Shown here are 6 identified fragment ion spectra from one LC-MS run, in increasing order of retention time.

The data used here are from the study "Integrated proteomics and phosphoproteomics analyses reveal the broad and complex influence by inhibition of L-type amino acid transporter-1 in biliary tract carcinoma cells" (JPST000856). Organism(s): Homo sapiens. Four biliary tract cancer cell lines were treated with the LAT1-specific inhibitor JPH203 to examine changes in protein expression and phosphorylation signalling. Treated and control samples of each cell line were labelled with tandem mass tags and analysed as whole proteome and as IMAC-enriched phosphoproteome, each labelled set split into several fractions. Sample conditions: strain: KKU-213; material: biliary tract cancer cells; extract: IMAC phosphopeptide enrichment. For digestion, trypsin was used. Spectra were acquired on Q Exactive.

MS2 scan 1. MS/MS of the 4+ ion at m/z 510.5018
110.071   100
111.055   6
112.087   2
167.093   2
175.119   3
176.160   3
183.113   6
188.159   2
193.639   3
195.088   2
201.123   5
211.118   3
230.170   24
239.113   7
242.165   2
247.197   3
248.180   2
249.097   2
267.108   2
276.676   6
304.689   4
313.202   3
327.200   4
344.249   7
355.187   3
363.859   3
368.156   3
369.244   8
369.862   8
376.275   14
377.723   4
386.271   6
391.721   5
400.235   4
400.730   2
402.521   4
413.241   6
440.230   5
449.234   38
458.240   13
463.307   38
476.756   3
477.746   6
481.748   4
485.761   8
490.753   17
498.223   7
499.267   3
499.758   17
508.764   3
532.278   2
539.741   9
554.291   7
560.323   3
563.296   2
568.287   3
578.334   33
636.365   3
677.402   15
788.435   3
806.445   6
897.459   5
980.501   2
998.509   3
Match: (tmt)-RPS(ph)TEDTHEVDSK(tmt) 0.90 / (tmt)-RPST(ph)EDTHEVDSK(tmt) 0.05
Calculated mass: 2037.9774 Da; Precursor mass error: +0.3 ppm; Species: Homo sapiens
Annotated peaks, taking the likeliest candidate:
Imm-H: 110.071
Imm-R-NH3: 112.087
b1++: 193.639
internal-TH-CO: 211.118
cleaved tag: 230.170
internal-TH: 239.113
b2++: 242.165
internal-HE-H2O: 249.097
internal-HE: 267.108
b3-H3PO4++: 276.676
b4-H3PO4++: 327.200
internal-THE: 368.156
y1: 376.275
b1: 386.271
b5-H3PO4++: 391.721
b6-H3PO4++: 449.234
y2: 463.307
b6++: 498.223
b7-H3PO4++: 499.758
b7-H2O++: 539.741
y3-H2O: 560.323
b8-H3PO4++: 568.287
y3: 578.334
y4: 677.402
y5-H2O: 788.435
y5: 806.445
b6-H3PO4: 897.459
b7-H3PO4: 998.509

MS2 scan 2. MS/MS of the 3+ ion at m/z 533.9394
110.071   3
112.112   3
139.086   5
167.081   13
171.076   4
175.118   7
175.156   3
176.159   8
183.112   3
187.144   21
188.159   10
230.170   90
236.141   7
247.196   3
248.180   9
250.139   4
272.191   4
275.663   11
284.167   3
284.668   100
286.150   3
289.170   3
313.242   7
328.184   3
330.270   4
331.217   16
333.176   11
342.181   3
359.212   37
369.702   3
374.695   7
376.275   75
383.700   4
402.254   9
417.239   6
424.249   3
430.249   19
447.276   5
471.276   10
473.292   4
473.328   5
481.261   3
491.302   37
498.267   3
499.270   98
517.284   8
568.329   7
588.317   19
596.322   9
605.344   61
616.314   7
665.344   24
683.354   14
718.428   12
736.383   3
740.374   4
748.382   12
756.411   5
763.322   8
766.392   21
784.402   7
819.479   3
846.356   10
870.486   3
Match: (tmt)-EAS(ph)PSTLNDK(tmt) 0.90 / (tmt)-EASPS(ph)TLNDK(tmt) 0.05
Calculated mass: 1598.7959 Da; Precursor mass error: +0.3 ppm; Species: Homo sapiens
Annotated peaks, taking the likeliest candidate:
cleaved tag: 230.170
a1: 331.217
b1: 359.212
y1: 376.275
a2: 402.254
b2: 430.249
y2-H2O: 473.292
y2: 491.302
b3-H3PO4: 499.270
y3-NH3: 588.317
b4-H3PO4: 596.322
y3: 605.344
b5-H3PO4: 683.354
y4: 718.428
b5-H2O: 763.322
b6-H3PO4: 784.402
y5: 819.479

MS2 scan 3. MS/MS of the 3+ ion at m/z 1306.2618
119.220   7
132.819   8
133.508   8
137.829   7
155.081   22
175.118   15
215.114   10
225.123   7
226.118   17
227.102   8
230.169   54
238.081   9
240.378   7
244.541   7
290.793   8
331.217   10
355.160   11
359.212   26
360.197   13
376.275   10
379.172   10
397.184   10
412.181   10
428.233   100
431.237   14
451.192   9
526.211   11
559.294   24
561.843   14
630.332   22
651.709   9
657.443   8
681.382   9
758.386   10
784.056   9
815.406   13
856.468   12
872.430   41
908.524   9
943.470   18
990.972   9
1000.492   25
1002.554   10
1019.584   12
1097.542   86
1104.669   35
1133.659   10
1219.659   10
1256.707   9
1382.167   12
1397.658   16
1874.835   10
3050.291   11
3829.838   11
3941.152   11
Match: (tmt)-ES(ph)PRPLQLPGAEGPAIS(ph)DGEEGGGEPGAGGGAAGAAGAGR 0.90
Calculated mass: 3915.7629 Da; Precursor mass error: +0.2 ppm; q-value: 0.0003; Species: Homo sapiens
Annotated peaks:
internal-PG: 155.081
y1: 175.118
y2-NH3: 215.114
internal-PGA: 226.118
internal-EP: 227.102
cleaved tag: 230.169
a1: 331.217
internal-PGAE: 355.160
b1: 359.212
y4: 360.197
internal-PGAGGG: 397.184
internal-PGAEG: 412.181
b2-H3PO4: 428.233
y5: 431.237
b2: 526.211
y7: 559.294
y8: 630.332
b4-H3PO4: 681.382
y10: 758.386
y11: 815.406
b15-H3PO4++: 856.468
y12: 872.430
y13: 943.470
y14: 1000.492
b7-H3PO4: 1019.584
y15: 1097.542
y19: 1397.658

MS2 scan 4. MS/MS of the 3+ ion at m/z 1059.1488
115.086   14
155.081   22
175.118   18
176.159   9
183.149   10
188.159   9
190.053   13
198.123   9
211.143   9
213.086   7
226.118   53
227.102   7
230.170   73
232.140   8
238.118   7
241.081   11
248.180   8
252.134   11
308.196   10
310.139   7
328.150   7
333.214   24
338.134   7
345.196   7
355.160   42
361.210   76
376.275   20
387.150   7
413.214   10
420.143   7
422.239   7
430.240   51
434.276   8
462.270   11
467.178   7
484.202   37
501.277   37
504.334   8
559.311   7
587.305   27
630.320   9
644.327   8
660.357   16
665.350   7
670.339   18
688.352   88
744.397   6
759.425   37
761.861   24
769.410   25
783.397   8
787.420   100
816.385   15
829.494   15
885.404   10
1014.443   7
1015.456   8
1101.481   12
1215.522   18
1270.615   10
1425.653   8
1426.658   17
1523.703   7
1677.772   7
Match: (tmt)-MPETVPQEEMPGPPLNSES(ph)GEEAPTGR 0.95
Calculated mass: 3174.4090 Da; Precursor mass error: +4.9 ppm; Species: Homo sapiens
Annotated peaks:
internal-PG: 155.081
y1: 175.118
internal-PL-CO: 183.149
internal-PQ-CO: 198.123
internal-PL: 211.143
internal-PQ: 226.118
internal-PE: 227.102
cleaved tag: 230.170
y2: 232.140
internal-PGP: 252.134
internal-PPL: 308.196
internal-PET-H2O: 310.139
internal-PET: 328.150
a1: 333.214
internal-PQE: 355.160
b1: 361.210
internal-QEE: 387.150
y4-NH3: 413.214
internal-PPLN: 422.239
y4: 430.240
internal-PGPPL: 462.270
internal-PQEE: 484.202
y5: 501.277
a3: 559.311
b3: 587.305
y6: 630.320
a4: 660.357
b4-H2O: 670.339
b4: 688.352
a5: 759.425
y15-H3PO4++: 761.861
b5-H2O: 769.410
b5: 787.420
y8: 816.385
y9-H3PO4: 885.404
y10-H3PO4: 1014.443
y10-H3PO4 M+1: 1015.456
y11-H3PO4: 1101.481
y12-H3PO4: 1215.522
b9: 1270.615
y14-H3PO4: 1425.653

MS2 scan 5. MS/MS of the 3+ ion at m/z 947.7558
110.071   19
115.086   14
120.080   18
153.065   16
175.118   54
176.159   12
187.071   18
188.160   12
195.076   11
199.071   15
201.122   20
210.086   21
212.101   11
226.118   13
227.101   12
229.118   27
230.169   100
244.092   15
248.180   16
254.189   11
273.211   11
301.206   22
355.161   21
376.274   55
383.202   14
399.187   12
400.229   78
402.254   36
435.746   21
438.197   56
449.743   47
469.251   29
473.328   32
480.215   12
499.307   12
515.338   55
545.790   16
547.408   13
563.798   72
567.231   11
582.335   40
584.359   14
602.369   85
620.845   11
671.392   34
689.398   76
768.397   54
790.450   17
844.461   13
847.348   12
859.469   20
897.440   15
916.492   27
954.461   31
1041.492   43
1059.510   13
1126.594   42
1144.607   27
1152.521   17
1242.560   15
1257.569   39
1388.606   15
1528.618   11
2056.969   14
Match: (tmt)-ATLSSTS(ph)GLDLMSESGEGEIS(ph)PQR 0.95
Calculated mass: 2840.2391 Da; Precursor mass error: +2.3 ppm; Species: Homo sapiens
Annotated peaks:
y1: 175.118
internal-GE: 187.071
internal-LS: 201.122
internal-PQ: 226.118
internal-LD: 229.118
cleaved tag: 230.169
internal-GEG: 244.092
a1: 273.211
b1: 301.206
y3-NH3: 383.202
y3: 400.229
b2: 402.254
y4-H3PO4: 469.251
b3: 515.338
y4: 567.231
y5-H3PO4: 582.335
b4-H2O: 584.359
b4: 602.369
b5-H2O: 671.392
b5: 689.398
y7-H3PO4: 768.397
b6: 790.450
b7-H3PO4: 859.469
y8-H3PO4: 897.440
b8-H3PO4: 916.492
y9-H3PO4: 954.461
y10-H3PO4: 1041.492
b10-H3PO4: 1144.607
y12-H3PO4: 1257.569
y13-H3PO4: 1388.606

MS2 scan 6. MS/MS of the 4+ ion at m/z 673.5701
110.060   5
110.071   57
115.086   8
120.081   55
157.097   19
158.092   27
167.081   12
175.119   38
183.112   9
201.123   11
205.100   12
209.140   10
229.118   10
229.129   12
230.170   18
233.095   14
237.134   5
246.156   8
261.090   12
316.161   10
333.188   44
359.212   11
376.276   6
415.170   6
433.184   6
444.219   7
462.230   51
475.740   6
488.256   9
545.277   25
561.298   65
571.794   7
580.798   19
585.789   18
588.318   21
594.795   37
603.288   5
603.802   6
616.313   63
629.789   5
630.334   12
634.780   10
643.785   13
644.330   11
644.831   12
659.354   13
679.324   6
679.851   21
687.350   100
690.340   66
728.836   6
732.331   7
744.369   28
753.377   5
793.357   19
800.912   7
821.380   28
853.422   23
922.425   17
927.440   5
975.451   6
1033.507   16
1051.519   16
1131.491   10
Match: (tmt)-EEGAAPS(ph)PTHVAELATMEVESAR 0.95
Calculated mass: 2690.2462 Da; Precursor mass error: +1.9 ppm; Species: Homo sapiens
Annotated peaks:
Imm-H: 110.071
y1-NH3: 158.092
y1: 175.119
internal-EV-CO: 201.123
internal-TM-CO: 205.100
internal-HV-CO: 209.140
internal-EV: 229.118
y2-NH3: 229.129
cleaved tag: 230.170
internal-TM: 233.095
internal-HV: 237.134
y2: 246.156
internal-ME: 261.090
y3-NH3: 316.161
y3: 333.188
b1: 359.212
y4-H2O: 444.219
y4: 462.230
b2: 488.256
b3: 545.277
y5: 561.298
a4: 588.318
b10-H3PO4++: 594.795
b4: 616.313
b10-H2O++: 634.780
b10++: 643.785
b11-H3PO4++: 644.330
b11-H3PO4++ M+1: 644.831
a5: 659.354
b12-H3PO4++: 679.851
b5: 687.350
y6: 690.340
b12++: 728.836
b13-H3PO4++: 744.369
b13++: 793.357
b14-H3PO4++: 800.912
y7: 821.380
b7-H3PO4: 853.422
y8: 922.425
y9-H2O: 975.451
b9-H3PO4: 1051.519
b9-H2O: 1131.491